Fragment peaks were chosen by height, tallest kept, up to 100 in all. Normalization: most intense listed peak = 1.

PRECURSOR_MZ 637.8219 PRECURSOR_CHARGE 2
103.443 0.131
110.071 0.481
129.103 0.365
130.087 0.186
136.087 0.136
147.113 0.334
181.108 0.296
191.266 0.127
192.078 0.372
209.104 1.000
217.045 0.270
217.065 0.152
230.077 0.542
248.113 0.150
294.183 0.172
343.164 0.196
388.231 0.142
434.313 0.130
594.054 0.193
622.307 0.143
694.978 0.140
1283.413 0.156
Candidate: AHTEYGNEILK (weak, 60%) or other (weak, 40%)
Neutral mass: 1273.629 Da
Labelled peaks: imm. H = 110.071, y1-H2O = 129.103, y1-NH3 = 130.087, y1 = 147.113, a2 = 181.108, b2 = 209.104

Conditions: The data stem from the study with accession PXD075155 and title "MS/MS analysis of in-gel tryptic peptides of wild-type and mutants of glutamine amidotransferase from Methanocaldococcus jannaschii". Sample: Methanocaldococcus jannaschii. The protease here was trypsin. The spectra were recorded on Q Exactive HF.